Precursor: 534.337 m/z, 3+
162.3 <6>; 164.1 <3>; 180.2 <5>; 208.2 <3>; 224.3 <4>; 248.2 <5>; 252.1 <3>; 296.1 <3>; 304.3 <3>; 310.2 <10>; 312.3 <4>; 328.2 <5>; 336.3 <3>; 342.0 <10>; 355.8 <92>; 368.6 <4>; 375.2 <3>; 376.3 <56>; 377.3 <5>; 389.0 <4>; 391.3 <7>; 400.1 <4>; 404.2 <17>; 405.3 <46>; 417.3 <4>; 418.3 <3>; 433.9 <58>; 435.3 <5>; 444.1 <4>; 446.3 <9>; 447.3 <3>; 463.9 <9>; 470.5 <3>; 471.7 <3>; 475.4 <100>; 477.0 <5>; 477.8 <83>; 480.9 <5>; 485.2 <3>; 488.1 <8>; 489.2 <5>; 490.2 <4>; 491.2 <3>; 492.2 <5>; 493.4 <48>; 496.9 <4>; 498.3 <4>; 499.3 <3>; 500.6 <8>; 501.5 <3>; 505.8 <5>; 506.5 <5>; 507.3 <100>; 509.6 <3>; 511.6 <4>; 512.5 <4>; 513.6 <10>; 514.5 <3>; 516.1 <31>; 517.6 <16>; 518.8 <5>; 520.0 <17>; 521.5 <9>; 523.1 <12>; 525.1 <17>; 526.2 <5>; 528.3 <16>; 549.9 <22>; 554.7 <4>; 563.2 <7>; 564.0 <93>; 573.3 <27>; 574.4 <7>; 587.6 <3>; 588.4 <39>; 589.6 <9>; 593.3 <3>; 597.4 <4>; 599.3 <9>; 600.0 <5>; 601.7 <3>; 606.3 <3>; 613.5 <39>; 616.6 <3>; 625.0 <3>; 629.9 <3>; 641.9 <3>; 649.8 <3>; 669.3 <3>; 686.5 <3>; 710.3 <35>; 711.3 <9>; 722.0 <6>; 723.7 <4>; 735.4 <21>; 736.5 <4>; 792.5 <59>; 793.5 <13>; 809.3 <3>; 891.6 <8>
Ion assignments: b4^2 (355.8), y1 (376.3), y1 isotope (377.3), b5^2 (405.3), b6^2 (433.9), y6^2 (446.3), y2 (475.4), b7^2 (507.3), prec-H2O^3 (528.3), b8^2 (564.0), b3 (573.3), b3 isotope (574.4), y3 (588.4), y3 isotope (589.6), b9^2 (613.5), b4 (710.3), b4 isotope (711.3), y4 (735.4), y4 isotope (736.5), y5 (792.5), y5 isotope (793.5), y6 (891.6)
Matches:
* [TMT6plex]-PVFHVGFLVK[TMT6plex], 99%
Modifications: a TMT 6/10/11-plex tag on the N-terminus and a TMT 6/10/11-plex tag on K10; Molecular formula: C74[13C]8H127N15[15N]2O15; Monoisotopic mass: 1599.9907 Da; Bonds covered: 7 of 9; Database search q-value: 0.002; Protein: DNA-directed RNA polymerase II subunit RPB1 (POLR2A, P24928); Taxon: Homo sapiens; Residues whose order the peaks leave open: P1-F3

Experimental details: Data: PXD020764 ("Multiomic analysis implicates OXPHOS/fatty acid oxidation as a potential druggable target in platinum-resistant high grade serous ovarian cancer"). The sample material stems from Homo sapiens. Paired high grade serous ovarian cancer cell lines taken from three patients before and after acquiring platinum resistance were treated with carboplatin (8 and 24 hours) or vehicle, in biological triplicate, and profiled by multiomics to find pathways linked to resistance. These runs are the acetylome of the cell lines, multiplexed as six TMT-10plex groups, each with a pooled bridge channel. Sample details: material: cells; health: high grade serous ovarian cancer; extract: acetyl-lysine peptide enrichment (acetylome); multiplexed conditions: cell line pairs (platinum-sensitive and resistant), carboplatin 8 h, 24 h or vehicle, plus bridge channel. The peptides come from proteins digested with trypsin. Fragmentation was carried out by CID, with Orbitrap Fusion as the instrument. MS2 resolution: low (0.5 m/z tolerance).